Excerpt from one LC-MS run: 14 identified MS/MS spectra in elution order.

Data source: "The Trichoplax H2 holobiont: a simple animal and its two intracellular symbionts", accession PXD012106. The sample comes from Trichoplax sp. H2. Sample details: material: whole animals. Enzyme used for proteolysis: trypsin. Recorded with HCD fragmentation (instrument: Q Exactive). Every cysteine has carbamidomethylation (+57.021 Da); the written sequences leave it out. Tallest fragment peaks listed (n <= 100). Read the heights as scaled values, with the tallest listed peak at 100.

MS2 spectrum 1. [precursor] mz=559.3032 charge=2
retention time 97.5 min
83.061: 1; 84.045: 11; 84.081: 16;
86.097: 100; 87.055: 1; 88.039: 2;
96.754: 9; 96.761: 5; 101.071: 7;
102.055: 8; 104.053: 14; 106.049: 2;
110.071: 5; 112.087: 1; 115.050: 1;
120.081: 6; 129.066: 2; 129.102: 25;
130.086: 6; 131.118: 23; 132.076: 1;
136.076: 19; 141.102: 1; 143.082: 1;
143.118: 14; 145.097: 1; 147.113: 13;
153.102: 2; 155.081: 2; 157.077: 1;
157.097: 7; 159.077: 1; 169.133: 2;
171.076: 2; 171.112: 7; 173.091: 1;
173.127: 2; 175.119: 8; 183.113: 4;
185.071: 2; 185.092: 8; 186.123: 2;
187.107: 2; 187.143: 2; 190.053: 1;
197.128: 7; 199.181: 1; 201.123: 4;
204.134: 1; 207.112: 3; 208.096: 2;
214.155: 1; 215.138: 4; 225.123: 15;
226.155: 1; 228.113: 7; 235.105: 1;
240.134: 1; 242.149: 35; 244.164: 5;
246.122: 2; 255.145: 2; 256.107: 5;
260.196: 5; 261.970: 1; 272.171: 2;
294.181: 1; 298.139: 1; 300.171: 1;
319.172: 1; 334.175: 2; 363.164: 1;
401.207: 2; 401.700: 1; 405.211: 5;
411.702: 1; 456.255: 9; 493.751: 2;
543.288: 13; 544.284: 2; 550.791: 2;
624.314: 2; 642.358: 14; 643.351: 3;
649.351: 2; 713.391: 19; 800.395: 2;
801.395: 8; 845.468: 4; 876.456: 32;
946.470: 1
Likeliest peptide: LQYAVSPSPR, very strong, 99%
Fragment annotation: 175.12 is y1, 272.17 is y2, 456.26 is y4, 543.29 is y5, 642.36 is y6, 713.39 is y7, 876.46 is y8, 242.15 is b2, 405.21 is b3, 255.15 is y2-NH3, 493.75 is y9-H2O++, 225.12 is b2-NH3, 214.16 is a2, 550.79 is prec-NH3++, 143.12 is int(AV-CO), 157.10 is int(SP-CO), 171.11 is int(AV), 185.09 is int(SP), 187.11 is int(VS), 207.11 is int(YA-CO), 235.11 is int(YA), 334.18 is int(YAV), 363.16 is int(QYA), 84.05 is immonium Q-NH3, 86.10 is immonium L/I, 101.07 is immonium Q, 112.09 is immonium R-NH3, 136.08 is immonium Y

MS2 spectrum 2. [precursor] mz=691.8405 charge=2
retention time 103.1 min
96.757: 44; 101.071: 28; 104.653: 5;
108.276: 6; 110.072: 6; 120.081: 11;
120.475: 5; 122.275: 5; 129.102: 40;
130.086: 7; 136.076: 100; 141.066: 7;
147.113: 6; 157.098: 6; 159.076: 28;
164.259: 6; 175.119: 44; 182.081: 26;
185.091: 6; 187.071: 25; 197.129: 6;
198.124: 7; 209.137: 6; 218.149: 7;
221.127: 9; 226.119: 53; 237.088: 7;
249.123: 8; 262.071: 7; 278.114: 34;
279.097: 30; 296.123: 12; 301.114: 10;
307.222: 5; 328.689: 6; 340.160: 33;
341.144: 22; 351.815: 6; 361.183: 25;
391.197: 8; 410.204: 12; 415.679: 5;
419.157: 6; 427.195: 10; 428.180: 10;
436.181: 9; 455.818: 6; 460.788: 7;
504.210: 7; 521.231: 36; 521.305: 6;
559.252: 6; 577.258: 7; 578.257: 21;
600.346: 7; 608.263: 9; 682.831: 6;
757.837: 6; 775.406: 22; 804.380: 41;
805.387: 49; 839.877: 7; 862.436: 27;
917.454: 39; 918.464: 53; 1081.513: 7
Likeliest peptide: KQASNFVSPQNY, strong, 90%
Fragment annotation: 182.08 is y1, 296.12 is y2, 521.23 is y4, 608.26 is y5, 775.41 is b7, 862.44 is b8, 278.11 is y2-H2O, 279.10 is y2-NH3, 504.21 is y4-NH3, 682.83 is prec-H2O++, 340.16 is int(PQN), 361.18 is int(NFV), 427.20 is int(SPQN), 101.07 is immonium Q, 120.08 is immonium F, 136.08 is immonium Y

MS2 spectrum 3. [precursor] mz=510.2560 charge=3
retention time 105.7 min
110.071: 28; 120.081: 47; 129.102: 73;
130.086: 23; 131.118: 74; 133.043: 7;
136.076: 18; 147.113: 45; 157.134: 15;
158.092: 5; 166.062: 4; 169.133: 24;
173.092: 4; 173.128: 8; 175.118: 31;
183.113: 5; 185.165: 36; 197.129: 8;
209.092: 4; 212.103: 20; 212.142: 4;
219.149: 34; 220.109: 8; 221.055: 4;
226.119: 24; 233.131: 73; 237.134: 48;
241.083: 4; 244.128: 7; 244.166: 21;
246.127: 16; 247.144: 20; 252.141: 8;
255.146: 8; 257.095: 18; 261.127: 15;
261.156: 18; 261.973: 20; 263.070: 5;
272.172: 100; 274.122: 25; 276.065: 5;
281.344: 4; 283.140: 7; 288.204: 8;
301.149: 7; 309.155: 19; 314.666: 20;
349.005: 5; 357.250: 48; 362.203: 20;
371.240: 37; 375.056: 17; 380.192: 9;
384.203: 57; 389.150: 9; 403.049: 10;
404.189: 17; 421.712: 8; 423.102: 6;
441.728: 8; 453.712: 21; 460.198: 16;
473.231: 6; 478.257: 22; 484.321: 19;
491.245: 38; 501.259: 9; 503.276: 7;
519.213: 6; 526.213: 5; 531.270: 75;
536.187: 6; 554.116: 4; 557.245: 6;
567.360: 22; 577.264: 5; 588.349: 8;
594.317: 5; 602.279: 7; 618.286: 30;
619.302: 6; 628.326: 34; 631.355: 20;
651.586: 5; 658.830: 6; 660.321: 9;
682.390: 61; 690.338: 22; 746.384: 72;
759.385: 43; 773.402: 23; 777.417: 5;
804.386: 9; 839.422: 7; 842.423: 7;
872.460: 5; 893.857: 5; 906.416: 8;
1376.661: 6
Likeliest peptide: VHFFPPNAQETNK, very strong, 99%
Fragment annotation: 147.11 is y1, 261.16 is y2, 362.20 is y3, 491.25 is y4, 246.13 is y4++, 619.30 is y5, 690.34 is y6, 804.39 is y7, 237.13 is b2, 384.20 is b3, 531.27 is b4, 628.33 is b5, 314.67 is b5++, 839.42 is b7, 129.10 is y1-H2O, 130.09 is y1-NH3, 244.13 is y2-NH3, 173.09 is y3-NH3++, 473.23 is y4-H2O, 602.28 is y5-NH3, 301.15 is y5-H2O++, 503.28 is a4, 283.14 is int(PNA), 309.16 is int(PPN), 380.19 is int(PPNA), 110.07 is immonium H, 120.08 is immonium F

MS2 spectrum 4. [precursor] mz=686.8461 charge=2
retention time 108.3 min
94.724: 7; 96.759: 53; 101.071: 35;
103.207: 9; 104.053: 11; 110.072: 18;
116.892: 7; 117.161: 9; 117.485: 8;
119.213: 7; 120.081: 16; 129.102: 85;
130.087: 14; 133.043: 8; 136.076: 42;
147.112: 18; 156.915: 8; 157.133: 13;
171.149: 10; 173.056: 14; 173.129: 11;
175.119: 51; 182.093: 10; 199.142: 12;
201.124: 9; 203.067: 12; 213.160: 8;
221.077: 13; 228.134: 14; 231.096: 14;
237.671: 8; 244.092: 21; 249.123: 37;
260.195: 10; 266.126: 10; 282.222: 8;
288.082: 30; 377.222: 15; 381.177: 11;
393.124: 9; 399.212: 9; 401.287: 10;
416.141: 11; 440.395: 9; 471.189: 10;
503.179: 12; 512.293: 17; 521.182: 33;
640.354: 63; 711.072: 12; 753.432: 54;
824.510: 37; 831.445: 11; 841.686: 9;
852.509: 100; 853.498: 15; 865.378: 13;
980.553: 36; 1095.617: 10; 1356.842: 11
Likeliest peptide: RNQLQLVQDGDS, very strong, 99%
Fragment annotation: 221.08 is y2, 393.12 is y4, 521.18 is y5, 399.21 is b3, 512.29 is b4, 640.35 is b5, 753.43 is b6, 377.22 is b6++, 852.51 is b7, 980.55 is b8, 203.07 is y2-H2O, 503.18 is y5-H2O, 824.51 is a7, 288.08 is int(DGD), 416.14 is int(QDGD), 101.07 is immonium Q

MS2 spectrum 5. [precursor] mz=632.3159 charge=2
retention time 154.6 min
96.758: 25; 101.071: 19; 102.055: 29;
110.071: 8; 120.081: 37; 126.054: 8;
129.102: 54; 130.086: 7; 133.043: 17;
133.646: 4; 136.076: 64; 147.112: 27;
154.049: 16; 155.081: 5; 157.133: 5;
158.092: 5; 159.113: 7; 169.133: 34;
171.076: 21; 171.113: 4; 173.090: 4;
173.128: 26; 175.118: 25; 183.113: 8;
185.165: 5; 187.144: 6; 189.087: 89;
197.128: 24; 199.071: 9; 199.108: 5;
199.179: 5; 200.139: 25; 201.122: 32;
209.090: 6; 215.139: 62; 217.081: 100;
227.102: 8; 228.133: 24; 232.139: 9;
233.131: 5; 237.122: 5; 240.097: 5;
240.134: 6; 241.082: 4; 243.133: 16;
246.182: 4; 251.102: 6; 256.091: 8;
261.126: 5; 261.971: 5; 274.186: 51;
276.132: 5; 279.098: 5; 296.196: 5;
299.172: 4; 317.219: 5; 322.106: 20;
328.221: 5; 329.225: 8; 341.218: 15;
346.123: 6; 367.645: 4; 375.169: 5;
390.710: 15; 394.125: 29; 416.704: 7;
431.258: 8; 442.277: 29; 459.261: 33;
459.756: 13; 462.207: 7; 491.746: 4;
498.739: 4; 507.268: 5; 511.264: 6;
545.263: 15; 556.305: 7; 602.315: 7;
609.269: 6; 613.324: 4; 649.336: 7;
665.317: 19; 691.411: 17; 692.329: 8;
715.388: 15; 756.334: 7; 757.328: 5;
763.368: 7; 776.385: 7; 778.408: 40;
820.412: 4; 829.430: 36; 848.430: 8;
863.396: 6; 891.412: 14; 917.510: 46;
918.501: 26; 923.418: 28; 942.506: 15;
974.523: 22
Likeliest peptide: SSM[+15.9949]INLCPIGR, strong, 90%
Fragment annotation: 175.12 is y1, 232.14 is y2, 442.28 is y4, 715.39 is y6, 829.43 is y7, 942.51 is y8, 322.11 is b3, 158.09 is y1-NH3, 133.04 is immonium C(cam)
Likely co-fragmented peptide: LGQHAAANCPVIFEDVR (3+), giving 171.11 is b2, 274.19 is y2, 299.17 is b3, 507.27 is b5, 649.34 is b7, 778.41 is y6, 923.42 is b9, 974.52 is y8

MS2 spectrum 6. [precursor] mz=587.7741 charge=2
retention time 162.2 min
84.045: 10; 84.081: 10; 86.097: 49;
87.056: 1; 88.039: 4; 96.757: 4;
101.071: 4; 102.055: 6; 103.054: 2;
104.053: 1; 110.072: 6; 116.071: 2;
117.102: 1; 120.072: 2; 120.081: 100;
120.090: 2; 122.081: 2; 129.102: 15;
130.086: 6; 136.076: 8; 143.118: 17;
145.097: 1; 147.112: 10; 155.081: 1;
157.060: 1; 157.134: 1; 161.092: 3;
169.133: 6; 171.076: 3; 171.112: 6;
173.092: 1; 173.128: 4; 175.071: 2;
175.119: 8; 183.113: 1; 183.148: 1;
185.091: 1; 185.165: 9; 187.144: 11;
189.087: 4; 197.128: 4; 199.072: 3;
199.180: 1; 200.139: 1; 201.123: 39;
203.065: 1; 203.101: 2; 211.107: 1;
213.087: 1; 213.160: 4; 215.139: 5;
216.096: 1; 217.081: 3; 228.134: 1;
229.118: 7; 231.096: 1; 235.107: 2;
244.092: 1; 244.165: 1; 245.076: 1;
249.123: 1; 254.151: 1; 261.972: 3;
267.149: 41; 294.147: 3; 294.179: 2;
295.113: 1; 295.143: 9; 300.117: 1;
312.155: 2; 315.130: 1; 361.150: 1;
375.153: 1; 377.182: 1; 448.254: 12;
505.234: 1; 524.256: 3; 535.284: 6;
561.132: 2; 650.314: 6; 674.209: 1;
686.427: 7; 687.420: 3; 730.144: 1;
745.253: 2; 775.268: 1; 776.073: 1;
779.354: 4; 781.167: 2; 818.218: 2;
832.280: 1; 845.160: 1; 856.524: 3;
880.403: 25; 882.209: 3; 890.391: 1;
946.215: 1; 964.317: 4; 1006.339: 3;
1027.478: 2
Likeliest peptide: FFTEDSPGFK, very strong, 99%
Fragment annotation: 147.11 is y1, 294.18 is y2, 448.25 is y4, 535.28 is y5, 650.31 is y6, 779.35 is y7, 880.40 is y8, 1027.48 is y9, 295.14 is b2, 129.10 is y1-H2O, 130.09 is y1-NH3, 505.23 is y9-H2O++, 267.15 is a2, 300.12 is int(DSP), 84.05 is immonium E-H2O, 84.08 is immonium K-NH3, 88.04 is immonium D, 102.06 is immonium E, 120.08 is immonium F

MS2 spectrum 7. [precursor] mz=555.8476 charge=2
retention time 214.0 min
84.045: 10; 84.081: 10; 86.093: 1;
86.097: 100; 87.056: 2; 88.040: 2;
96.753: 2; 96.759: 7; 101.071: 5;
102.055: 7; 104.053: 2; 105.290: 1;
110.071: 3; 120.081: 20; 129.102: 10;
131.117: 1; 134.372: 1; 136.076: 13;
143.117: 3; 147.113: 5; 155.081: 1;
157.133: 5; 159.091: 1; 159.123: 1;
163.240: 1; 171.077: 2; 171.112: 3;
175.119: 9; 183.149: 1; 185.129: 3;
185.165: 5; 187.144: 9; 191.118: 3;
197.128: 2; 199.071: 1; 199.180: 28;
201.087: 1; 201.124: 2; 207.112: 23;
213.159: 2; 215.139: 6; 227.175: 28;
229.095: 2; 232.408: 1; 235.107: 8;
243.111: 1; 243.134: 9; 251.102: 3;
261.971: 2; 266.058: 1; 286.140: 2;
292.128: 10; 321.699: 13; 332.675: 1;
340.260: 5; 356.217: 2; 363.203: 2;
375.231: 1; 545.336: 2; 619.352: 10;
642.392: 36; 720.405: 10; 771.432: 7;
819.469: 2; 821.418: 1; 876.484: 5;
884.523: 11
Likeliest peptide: LLLEPGLTVR, very strong, 99%
Fragment annotation: 175.12 is y1, 375.23 is y3, 545.34 is y5, 642.39 is y6, 321.70 is y6++, 771.43 is y7, 884.52 is y8, 227.18 is b2, 340.26 is b3, 199.18 is a2, 143.12 is int(GL-CO), 155.08 is int(PG), 171.11 is int(GL), 187.14 is int(LT-CO), 197.13 is int(LT-H2O), 201.12 is int(TV), 215.14 is int(LT), 243.13 is int(LE), 356.22 is int(LLE), 84.05 is immonium E-H2O, 86.10 is immonium L/I, 102.06 is immonium E

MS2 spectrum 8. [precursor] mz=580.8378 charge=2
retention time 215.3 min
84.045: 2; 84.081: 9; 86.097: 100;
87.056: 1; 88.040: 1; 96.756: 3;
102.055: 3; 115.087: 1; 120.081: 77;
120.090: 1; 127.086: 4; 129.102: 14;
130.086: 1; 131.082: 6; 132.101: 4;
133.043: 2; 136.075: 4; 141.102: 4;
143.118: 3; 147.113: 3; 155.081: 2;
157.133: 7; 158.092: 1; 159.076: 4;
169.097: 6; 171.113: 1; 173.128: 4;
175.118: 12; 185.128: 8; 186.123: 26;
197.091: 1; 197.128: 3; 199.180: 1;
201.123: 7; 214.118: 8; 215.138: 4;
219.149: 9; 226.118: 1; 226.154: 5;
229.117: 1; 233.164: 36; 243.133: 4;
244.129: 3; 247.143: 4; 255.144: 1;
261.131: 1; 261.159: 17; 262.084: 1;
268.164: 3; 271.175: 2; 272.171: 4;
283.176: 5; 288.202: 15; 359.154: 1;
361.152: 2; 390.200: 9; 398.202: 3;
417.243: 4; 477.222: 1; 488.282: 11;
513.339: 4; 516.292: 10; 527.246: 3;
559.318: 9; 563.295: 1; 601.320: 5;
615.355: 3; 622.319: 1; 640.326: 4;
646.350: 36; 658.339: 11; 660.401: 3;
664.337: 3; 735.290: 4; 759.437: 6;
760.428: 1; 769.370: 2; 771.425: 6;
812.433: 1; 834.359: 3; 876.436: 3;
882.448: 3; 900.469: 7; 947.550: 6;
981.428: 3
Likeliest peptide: NVSSLFPAVVK, strong, 90%
Fragment annotation: 147.11 is y1, 513.34 is y5, 660.40 is y6, 947.55 is y9, 214.12 is b2, 129.10 is y1-H2O, 130.09 is y1-NH3, 197.09 is b2-NH3, 87.06 is a1, 186.12 is a2, 268.16 is int(PAV), 84.08 is immonium K-NH3, 86.10 is immonium L/I, 120.08 is immonium F

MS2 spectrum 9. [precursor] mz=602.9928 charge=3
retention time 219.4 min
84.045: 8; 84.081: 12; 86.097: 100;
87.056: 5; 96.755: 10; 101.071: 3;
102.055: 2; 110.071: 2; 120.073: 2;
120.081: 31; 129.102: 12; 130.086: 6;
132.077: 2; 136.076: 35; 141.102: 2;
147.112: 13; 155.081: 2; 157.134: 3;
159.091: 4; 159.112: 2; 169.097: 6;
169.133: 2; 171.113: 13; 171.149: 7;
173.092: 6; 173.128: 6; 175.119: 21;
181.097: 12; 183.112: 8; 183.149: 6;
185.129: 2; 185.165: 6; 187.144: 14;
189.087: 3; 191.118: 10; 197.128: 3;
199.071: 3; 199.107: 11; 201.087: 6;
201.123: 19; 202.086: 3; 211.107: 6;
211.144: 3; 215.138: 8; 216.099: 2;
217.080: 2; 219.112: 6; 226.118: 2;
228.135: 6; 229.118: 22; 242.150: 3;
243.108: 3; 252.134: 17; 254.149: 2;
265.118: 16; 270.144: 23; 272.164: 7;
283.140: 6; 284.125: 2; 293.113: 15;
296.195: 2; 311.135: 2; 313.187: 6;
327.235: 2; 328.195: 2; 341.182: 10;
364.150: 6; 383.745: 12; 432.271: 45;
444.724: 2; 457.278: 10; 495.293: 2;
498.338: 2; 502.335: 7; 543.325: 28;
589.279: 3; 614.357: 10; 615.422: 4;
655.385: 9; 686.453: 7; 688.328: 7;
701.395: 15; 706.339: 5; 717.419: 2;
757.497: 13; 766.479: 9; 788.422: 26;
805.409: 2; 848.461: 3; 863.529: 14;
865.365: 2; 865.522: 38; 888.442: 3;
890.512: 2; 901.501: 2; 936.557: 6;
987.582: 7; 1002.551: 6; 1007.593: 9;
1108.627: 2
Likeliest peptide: YEAAGTLVTLSSAPTAVR, very strong, 99%
Fragment annotation: 175.12 is y1, 543.33 is y5, 272.16 is y5++, 614.36 is y6, 701.40 is y7, 788.42 is y8, 901.50 is y9, 1002.55 is y10, 293.11 is b2, 364.15 is b3, 706.34 is b7, 805.41 is b8, 328.20 is y3-NH3, 688.33 is b7-H2O, 888.44 is b9-H2O, 265.12 is a2, 252.13 is int(APT-H2O), 270.14 is int(APT), 341.18 is int(APTA), 84.05 is immonium E-H2O, 86.10 is immonium L/I, 102.06 is immonium E, 136.08 is immonium Y
Likely co-fragmented peptide: FATEAAITILR (2+), giving 219.11 is b2, 502.34 is y4, 686.45 is y6, 757.50 is y7, 987.58 is y9

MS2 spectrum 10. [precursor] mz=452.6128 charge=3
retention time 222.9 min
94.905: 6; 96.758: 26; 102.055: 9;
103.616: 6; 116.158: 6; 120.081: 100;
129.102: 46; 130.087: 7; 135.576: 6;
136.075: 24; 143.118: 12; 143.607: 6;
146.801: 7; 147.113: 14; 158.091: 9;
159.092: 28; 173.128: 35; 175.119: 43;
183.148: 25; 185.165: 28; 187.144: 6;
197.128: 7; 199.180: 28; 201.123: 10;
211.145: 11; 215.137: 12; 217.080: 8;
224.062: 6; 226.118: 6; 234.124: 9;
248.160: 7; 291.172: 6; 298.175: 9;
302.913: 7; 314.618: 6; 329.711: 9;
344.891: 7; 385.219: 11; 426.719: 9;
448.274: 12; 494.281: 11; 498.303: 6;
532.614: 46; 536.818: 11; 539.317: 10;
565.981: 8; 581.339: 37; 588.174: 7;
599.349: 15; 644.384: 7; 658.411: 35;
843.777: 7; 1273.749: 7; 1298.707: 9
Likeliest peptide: RLDITVPLSLTK, very strong, 99%
Fragment annotation: 147.11 is y1, 248.16 is y2, 448.27 is y4, 658.41 is y6, 329.71 is y6++, 385.22 is b3, 498.30 is b4, 599.35 is b5, 129.10 is y1-H2O, 130.09 is y1-NH3, 581.34 is b5-H2O, 291.17 is b5-H2O++

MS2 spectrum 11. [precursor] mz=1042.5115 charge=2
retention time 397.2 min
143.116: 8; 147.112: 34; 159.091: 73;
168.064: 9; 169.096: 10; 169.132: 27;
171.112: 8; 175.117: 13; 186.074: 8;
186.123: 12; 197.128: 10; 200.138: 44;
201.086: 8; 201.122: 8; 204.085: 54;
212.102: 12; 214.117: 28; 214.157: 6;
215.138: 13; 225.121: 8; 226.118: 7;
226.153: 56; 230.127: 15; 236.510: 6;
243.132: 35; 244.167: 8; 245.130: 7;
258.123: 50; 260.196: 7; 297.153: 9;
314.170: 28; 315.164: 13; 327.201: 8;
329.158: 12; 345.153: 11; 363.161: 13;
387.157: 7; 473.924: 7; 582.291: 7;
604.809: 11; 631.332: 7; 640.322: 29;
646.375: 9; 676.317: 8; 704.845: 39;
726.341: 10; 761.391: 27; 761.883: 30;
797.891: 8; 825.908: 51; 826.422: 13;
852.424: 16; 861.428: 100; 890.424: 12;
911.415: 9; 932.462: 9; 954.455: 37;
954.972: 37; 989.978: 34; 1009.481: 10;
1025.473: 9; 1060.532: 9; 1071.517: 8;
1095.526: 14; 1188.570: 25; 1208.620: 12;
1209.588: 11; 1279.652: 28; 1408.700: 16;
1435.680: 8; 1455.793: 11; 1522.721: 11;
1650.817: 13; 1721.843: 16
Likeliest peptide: AKPKPEADEELAELEAWAS, very strong, 99%
Fragment annotation: 363.16 is y3, 676.32 is y6, 200.14 is b2, 1095.53 is b10, 1208.62 is b11, 604.81 is b11++, 1279.65 is b12, 640.32 is b12++, 1408.70 is b13, 704.85 is b13++, 761.39 is b14++, 1650.82 is b15, 825.91 is b15++, 1721.84 is b16, 861.43 is b16++, 954.46 is b17++, 989.98 is b18++, 345.15 is y3-H2O, 631.33 is b12-H2O++, 852.42 is b16-H2O++, 201.09 is int(EA), 215.14 is int(EL-CO), 225.12 is int(EL-H2O), 226.15 is int(KP), 230.13 is int(AW-CO), 243.13 is int(EL), 258.12 is int(AW), 314.17 is int(ELA), 329.16 is int(AWA), 159.09 is immonium W

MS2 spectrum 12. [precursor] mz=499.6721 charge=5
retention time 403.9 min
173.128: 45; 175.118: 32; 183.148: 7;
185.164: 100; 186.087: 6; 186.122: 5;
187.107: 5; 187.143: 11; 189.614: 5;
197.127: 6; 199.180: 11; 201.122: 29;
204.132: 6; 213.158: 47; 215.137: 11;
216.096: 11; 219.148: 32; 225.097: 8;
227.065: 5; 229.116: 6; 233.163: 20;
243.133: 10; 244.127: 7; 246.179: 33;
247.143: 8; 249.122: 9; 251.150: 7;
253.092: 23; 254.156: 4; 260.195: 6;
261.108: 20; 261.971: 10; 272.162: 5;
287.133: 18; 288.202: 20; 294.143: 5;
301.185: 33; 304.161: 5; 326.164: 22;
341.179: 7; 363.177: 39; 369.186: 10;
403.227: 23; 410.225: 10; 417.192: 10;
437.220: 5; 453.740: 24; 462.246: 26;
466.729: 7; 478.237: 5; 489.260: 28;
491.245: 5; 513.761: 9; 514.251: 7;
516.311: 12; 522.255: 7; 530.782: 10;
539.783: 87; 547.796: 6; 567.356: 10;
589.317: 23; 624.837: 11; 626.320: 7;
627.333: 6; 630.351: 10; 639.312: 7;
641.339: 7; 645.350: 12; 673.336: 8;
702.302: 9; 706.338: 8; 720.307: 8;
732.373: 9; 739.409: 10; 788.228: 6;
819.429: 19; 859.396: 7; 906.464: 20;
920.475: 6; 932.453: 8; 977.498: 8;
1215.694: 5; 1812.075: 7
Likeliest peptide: VLFVDKDTITNAVTASHDAHLVK, strong, 90%
Fragment annotation: 246.18 is y2, 567.36 is y5, 819.43 is y7, 410.23 is y7++, 906.46 is y8, 453.74 is y8++, 977.50 is y9, 489.26 is y9++, 539.78 is y10++, 589.32 is y11++, 624.84 is y12++, 732.37 is y14++, 213.16 is b2, 530.78 is y10-H2O++, 673.34 is y13-NH3++, 185.16 is a2, 287.13 is int(TNA)

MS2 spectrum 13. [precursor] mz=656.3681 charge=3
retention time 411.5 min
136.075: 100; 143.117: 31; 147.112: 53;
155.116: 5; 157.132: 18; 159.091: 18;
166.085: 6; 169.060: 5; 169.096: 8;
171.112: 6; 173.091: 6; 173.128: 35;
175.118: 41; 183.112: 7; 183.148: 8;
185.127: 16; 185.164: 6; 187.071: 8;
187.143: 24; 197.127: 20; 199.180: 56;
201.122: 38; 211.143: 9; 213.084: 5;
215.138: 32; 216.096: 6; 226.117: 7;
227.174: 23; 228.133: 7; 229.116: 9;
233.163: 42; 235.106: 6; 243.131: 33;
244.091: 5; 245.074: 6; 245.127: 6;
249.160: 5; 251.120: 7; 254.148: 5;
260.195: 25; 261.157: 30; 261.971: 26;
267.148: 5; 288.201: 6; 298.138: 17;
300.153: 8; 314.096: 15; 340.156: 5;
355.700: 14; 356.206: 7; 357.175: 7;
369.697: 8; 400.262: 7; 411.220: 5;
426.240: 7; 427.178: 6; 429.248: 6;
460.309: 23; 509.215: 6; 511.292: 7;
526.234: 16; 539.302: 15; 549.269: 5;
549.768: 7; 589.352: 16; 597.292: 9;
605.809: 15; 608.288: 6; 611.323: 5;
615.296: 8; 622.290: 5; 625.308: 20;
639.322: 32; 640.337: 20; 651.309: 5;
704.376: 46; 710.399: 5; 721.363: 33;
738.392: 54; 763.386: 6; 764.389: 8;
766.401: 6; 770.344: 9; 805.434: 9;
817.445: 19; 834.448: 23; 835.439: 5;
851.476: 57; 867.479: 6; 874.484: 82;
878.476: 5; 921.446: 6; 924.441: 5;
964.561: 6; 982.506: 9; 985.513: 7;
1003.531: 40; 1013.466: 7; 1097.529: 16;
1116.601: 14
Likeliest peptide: IPAGNWVLIEGIDESIIK, very strong, 99%
Fragment annotation: 147.11 is y1, 260.20 is y2, 187.14 is y3++, 460.31 is y4, 589.35 is y5, 704.38 is y6, 874.48 is y8, 1003.53 is y9, 1116.60 is y10, 211.14 is b2, 639.32 is b6, 738.39 is b7, 851.48 is b8, 964.56 is b9, 985.51 is y9-H2O, 622.29 is b6-NH3, 721.36 is b7-NH3, 834.45 is b8-NH3, 183.15 is a2, 611.32 is a6, 710.40 is a7, 226.12 is int(PAG), 300.15 is int(IEG), 526.23 is int(PAGNW), 625.31 is int(PAGNWV), 159.09 is immonium W
Likely co-fragmented peptide: FLVDSSATYLDSLIDDNLTHQVR (4+), giving 175.12 is y1, 261.16 is b2, 539.30 is y4, 867.48 is y7, 982.51 is y8, 1097.53 is y9

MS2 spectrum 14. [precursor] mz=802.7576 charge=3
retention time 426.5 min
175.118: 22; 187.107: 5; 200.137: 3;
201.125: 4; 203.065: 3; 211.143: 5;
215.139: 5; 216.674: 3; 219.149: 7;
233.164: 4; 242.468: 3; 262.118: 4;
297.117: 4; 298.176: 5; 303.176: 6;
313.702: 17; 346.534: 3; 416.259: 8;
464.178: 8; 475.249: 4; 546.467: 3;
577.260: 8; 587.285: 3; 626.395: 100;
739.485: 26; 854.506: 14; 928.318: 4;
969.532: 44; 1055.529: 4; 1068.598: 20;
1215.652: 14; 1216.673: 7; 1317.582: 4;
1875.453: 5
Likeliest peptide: SDFNIGEITTLFVDDLPIIQR, very strong, 99%
Fragment annotation: 175.12 is y1, 303.18 is y2, 416.26 is y3, 626.40 is y5, 313.70 is y5++, 739.49 is y6, 854.51 is y7, 969.53 is y8, 1068.60 is y9, 1215.65 is y10, 203.07 is b2, 464.18 is b4, 577.26 is b5, 211.14 is int(LP), 215.14 is int(IT), 262.12 is int(FN), 475.25 is int(LFVD)